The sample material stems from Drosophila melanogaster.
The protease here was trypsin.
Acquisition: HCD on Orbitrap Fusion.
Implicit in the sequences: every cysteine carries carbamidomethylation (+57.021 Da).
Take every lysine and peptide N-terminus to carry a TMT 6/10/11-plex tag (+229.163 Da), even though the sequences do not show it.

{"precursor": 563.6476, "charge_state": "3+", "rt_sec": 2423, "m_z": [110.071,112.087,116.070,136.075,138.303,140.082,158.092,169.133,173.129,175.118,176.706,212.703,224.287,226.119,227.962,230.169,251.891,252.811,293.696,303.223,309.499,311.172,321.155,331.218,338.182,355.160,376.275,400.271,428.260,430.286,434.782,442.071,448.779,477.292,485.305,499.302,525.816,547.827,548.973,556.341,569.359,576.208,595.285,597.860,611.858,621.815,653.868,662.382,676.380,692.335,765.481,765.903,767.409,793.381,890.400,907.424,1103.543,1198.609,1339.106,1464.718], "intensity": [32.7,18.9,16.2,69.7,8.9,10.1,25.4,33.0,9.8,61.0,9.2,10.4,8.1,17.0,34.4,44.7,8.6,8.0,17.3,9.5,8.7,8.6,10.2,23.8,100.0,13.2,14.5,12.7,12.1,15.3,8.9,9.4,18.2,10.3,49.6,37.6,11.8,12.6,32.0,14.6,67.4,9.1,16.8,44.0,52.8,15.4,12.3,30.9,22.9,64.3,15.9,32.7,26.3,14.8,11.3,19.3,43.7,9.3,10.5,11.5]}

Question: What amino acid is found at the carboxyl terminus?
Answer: Arginine [R].

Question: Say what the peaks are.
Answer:
175.118	y1 +R
338.182	y2 +Y
595.285	y4 +QE
692.335	y5 +P
793.381	y6 +T
907.424	y7 +N
1103.543	y9 +PV
331.218	b1 +T
430.286	b2 +V
293.696	b3++ +R
448.779	b6++ +PVN
499.302	b7++ +T
547.827	b8++ +P
611.858	b9++ +Q
676.380	b10++ +E
158.092	y1-NH3
321.155	y2-NH3
890.400	y7-NH3
621.815	y10-NH3++
569.359	b3-NH3
765.481	b5-NH3
303.223	a1
226.119	int(PQ)
311.172	int(PVN)
355.160	int(PQE)
112.087	R-NH3 immonium
136.075	Y immonium
230.169	tag ion

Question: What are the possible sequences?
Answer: TVRPVNTPQEYR
Reliability: 99%
Alternatives: none close